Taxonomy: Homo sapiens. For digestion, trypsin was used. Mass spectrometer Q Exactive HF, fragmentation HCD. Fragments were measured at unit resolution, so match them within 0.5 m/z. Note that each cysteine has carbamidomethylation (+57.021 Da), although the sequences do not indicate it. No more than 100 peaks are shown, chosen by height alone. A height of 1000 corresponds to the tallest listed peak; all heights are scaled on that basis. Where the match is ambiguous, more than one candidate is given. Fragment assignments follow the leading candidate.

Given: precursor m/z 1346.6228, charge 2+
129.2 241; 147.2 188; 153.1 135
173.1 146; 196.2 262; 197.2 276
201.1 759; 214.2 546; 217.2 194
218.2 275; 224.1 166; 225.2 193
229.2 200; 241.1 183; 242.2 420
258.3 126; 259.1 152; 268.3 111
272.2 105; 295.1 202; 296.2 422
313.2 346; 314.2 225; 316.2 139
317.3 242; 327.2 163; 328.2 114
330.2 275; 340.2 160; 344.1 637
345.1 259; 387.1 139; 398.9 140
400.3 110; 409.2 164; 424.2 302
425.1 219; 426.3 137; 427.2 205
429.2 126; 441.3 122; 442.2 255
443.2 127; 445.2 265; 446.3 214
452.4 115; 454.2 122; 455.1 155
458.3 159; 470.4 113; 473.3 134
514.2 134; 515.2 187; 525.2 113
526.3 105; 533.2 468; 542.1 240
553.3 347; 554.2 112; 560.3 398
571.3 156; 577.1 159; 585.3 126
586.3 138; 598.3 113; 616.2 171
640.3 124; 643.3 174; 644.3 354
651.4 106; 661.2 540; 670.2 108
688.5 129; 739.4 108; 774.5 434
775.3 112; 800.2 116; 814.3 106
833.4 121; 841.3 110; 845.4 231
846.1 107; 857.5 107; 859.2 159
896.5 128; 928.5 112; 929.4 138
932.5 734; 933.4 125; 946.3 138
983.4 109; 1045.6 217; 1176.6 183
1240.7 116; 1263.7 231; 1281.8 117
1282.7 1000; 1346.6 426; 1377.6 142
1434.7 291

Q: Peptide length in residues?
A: 25 residues.

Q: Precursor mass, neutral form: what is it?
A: Mass (neutral) 2691.231 Da, computed as (m/z − 1.00728) × 2.

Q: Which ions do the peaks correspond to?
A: 147.2 y1, 218.2 y2, 317.3 y3, 446.3 y4, 533.2 y5, 661.2 y6, 774.5 y7, 845.4 y8, 932.5 y9, 1045.6 y10, 1176.6 y11, 1263.7 y12, 1377.6 y13, 1434.7 y14, 1282.7 y24^2, 242.2 b2, 313.2 b3, 442.2 b4, 571.3 b5, 201.1 y2-NH3, 643.3 y6-H2O, 644.3 y6-NH3, 224.1 b2-H2O, 295.1 b3-H2O, 296.2 b3-NH3, 424.2 b4-H2O, 553.3 b5-H2O, 214.2 a2, 640.3 a6, 775.3 y7 M+1, 933.4 y9 M+1

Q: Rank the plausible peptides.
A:
* QLAEEPMDTDQGNSMLSAIQSEVAK (99%)

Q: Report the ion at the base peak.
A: The peak at m/z 1282.7 comes from y24^2, that is, the last 24 residues (LAEEPMDTDQGNSMLSAIQSEVAK), charge 2+.

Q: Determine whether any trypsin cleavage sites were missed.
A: Zero missed sites.

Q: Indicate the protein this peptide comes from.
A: Isoform 2 of Ubiquitin carboxyl-terminal hydrolase isozyme L5 (UCHL5, Q9Y5K5-2), residues 241 to 265.